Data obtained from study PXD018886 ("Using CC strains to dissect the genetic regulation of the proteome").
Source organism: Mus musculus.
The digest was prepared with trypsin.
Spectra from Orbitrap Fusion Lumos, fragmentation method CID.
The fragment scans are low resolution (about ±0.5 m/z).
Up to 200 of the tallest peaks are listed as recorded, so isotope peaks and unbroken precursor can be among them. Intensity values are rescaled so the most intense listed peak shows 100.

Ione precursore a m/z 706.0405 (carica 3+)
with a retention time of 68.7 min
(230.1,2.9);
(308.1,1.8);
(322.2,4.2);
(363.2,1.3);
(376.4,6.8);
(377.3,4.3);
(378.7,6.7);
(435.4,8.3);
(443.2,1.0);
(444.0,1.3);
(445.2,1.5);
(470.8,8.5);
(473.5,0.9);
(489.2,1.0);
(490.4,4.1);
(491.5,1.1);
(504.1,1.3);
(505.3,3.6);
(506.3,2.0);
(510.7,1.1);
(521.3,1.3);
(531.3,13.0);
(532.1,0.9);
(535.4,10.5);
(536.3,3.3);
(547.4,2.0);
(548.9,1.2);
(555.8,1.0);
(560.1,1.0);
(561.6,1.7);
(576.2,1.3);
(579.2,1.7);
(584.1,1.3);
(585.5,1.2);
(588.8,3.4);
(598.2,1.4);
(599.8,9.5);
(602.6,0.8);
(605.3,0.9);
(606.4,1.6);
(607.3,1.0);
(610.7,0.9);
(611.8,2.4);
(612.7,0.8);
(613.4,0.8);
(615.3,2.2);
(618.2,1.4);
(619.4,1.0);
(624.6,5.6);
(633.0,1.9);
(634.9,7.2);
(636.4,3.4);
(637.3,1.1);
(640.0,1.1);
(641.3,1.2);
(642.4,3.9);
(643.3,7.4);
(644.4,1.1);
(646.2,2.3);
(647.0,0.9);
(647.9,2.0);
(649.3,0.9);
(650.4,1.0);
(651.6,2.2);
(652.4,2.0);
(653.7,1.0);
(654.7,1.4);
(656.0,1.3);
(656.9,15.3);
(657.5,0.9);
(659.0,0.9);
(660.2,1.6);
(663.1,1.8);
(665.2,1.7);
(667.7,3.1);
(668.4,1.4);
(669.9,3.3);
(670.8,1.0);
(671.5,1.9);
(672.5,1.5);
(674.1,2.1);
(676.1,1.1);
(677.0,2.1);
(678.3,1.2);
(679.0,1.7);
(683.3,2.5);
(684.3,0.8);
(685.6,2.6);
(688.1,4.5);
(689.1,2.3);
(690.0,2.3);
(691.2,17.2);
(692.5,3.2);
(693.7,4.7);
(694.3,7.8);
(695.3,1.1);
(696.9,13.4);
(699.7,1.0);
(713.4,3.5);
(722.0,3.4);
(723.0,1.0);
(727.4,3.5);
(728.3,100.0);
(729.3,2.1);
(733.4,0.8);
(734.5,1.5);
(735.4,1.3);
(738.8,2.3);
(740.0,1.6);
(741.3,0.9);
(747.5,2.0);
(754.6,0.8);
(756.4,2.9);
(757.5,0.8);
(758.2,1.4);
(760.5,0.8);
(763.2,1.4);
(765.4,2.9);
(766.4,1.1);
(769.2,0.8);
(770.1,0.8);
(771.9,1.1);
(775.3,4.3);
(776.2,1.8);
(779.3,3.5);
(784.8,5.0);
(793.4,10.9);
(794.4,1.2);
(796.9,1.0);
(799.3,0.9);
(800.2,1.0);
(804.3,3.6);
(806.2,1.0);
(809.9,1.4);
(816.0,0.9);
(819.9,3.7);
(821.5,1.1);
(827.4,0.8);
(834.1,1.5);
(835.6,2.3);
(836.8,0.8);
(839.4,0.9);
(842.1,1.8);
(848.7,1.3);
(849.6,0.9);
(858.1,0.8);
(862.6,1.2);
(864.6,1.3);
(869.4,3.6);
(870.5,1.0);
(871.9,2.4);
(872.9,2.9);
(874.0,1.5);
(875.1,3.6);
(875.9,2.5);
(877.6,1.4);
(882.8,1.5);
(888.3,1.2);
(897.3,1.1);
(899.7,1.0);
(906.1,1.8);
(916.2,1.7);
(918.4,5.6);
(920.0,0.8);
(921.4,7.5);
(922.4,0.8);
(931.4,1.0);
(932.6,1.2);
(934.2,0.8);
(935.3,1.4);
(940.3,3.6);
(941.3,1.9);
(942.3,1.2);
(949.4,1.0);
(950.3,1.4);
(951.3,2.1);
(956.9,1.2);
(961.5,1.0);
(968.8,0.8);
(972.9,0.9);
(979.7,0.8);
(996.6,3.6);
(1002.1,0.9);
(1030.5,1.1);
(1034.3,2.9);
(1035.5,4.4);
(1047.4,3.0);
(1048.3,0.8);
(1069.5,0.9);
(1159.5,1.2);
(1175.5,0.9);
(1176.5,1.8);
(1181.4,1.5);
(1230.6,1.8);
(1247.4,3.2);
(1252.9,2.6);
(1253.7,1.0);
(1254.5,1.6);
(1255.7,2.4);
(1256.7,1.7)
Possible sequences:
1. [TMT6plex]-LYHLLAEENLC[Carbamidomethyl]PASTR [0.99]
Modified residues: a TMT 6/10/11-plex tag on the N-terminus and carbamidomethylation on C11
Calculated mass: 2115.0986 Da
Error: +0.5 ppm
Share of listed intensity explained: 40%
Source protein: TIR domain-containing adapter molecule 1 (Ticam1, Q80UF7)
Residues: 99-114
Protein's organism: Mus musculus
Residues the ladder does not order: L1-H3, P12-R16
Peak identities:
  435.4 b5^2
  470.8 b6^2
  531.3 y5
  532.1 y5 isotope
  535.4 b7^2
  588.8 y10^2
  599.8 b8^2
  643.3 b3
  644.4 b3 isotope
  656.9 b9^2
  691.2 y6
  713.4 b10^2
  728.3 y13-H2O^2 or a4
  756.4 b4
  757.5 b4 isotope
  793.4 b11^2
  804.3 y7
  869.4 b5
  870.5 b5 isotope
  918.4 y8
  1047.4 y9
  1048.3 y9 isotope
  1247.4 y11